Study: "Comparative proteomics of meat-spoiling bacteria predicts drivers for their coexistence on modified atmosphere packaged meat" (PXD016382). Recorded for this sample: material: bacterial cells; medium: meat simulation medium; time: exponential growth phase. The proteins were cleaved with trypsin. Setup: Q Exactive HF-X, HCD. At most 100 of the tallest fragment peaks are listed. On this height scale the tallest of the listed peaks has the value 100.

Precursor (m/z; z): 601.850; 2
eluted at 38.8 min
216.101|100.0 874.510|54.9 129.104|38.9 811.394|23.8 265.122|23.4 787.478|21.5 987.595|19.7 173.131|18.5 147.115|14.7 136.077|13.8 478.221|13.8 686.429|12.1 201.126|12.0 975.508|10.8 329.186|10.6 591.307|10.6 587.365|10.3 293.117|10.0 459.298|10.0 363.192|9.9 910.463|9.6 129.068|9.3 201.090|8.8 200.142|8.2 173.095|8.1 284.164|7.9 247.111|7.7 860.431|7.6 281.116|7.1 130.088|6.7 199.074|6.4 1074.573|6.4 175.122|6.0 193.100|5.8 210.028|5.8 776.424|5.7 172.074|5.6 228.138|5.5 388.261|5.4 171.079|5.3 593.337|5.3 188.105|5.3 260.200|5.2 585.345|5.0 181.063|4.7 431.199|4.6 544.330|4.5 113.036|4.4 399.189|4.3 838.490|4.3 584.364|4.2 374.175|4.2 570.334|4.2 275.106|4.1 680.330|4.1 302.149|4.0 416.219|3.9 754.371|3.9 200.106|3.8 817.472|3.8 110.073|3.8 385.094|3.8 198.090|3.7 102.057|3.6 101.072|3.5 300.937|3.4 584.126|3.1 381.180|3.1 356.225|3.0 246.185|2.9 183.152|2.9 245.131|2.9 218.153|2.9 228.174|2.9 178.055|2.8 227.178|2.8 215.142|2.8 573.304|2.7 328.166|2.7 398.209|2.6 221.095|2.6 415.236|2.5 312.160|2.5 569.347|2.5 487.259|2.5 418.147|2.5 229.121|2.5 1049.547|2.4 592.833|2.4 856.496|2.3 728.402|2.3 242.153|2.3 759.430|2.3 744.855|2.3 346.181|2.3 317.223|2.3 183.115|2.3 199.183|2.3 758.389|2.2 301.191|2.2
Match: TNISTVQAQLK (99%)
Molecular formula: C51H91N15O18
Matched intensity: 45%
Bonds covered: 8 of 10
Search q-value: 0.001
Neutral mass: 1201.685 Da
Ion assignments:
| m/z | ion |
|---|---|
| 216.101 | b2 |
| 874.510 | y8 |
| 129.104 | y1-H2O |
| 787.478 | y7 |
| 987.595 | y9 |
| 147.115 | y1 |
| 686.429 | y6 |
| 329.186 | b3 |
| 459.298 | y4 |
| 130.088 | y1-NH3 |
| 199.074 | b2-NH3 |
| 388.261 | y3 |
| 593.337 | precursor-NH3^2 |
| 188.105 | a2 |
| 260.200 | y2 |
| 399.189 | b4-NH3 |
| 570.334 | y5-NH3 |
| 416.219 | b4 |
| 198.090 | b2-H2O |
| 101.072 | imm. Q |
| 328.166 | int QAQ |
| 398.209 | b4-H2O |
| 312.160 | b3-NH3 |
| 856.496 | y8-H2O |
| 301.191 | a3 |